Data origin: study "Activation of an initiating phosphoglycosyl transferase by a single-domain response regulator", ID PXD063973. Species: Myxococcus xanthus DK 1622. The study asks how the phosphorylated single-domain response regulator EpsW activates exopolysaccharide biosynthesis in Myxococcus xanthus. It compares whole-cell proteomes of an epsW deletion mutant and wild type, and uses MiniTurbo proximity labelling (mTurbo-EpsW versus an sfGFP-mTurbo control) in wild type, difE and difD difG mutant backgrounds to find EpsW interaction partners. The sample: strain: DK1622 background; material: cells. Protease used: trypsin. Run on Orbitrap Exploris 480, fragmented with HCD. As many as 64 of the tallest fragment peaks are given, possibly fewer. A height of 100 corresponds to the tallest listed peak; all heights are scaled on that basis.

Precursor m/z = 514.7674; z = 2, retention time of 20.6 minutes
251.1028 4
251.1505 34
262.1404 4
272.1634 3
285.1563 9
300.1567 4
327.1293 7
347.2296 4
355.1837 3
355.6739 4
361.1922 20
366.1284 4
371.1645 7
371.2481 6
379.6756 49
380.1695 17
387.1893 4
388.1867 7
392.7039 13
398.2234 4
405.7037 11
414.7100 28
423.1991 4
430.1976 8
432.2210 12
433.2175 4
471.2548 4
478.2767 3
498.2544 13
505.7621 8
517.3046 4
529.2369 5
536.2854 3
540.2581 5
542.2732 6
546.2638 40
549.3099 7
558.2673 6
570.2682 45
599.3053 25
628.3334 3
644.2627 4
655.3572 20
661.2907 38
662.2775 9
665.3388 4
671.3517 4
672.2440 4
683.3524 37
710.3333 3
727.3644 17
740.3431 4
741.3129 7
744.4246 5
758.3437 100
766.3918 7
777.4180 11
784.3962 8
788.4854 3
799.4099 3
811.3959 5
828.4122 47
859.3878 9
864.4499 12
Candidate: SLTQTHWR
P(correct): 0.99
Runners-up: -
Elemental formula: C45H69N15O13
Matched intensity: 21%
Protein's organism: Myxococcus xanthus
Termini: one end was not made by the enzyme
Interpreted peaks: 300.16 = y4²⁺ | 355.18 = y5-H2O²⁺ | 355.67 = y5-NH3²⁺ | 405.70 = y6-H2O²⁺ | 414.71 = y6²⁺ | 471.25 = y7²⁺ | 498.25 = y3 | 505.76 = parent-H2O²⁺ | 599.31 = y4 | 710.33 = y5-NH3 | 727.36 = y5 | 828.41 = y6